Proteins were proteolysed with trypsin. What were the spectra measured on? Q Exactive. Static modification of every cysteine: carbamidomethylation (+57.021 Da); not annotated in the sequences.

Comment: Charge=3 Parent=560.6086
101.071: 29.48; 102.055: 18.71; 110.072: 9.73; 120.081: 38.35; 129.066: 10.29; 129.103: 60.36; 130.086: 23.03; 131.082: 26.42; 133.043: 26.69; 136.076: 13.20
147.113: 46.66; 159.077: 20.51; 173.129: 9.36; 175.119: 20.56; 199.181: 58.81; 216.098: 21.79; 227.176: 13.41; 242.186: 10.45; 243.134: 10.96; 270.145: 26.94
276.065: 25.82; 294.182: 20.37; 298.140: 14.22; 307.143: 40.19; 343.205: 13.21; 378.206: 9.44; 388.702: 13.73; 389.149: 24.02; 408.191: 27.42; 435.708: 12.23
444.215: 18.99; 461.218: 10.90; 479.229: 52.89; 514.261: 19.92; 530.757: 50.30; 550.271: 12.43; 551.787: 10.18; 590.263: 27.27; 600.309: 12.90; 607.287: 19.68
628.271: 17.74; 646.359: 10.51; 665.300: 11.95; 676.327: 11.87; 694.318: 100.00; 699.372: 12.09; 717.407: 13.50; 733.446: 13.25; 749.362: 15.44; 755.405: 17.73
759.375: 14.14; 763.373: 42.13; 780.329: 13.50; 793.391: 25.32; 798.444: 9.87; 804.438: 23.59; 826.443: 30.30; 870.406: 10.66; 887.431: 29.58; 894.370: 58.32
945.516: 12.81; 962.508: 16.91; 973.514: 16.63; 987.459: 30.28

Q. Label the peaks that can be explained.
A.
y1 147.113
y2 307.143
y3 408.191
y4 479.229
y5 607.287
y6 694.318
y7 793.391
b2 276.065
b3 389.149
b6 759.375
b7 887.431
b7(2+) 444.215
y1-H2O 129.103
y1-NH3 130.086
y4-H2O 461.218
y5-NH3 590.263
b7-NH3 870.406
b7-NH3(2+) 435.708
a1 133.043
Imm-Q 101.071
Imm-E 102.055

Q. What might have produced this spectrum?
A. CDLKLEQVSQATCK
Estimated confidence: 0.99

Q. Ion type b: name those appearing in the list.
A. b2, b3, b6 and b7.

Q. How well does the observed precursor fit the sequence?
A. theoretical_mz=560.6079; error=+1.3 ppm.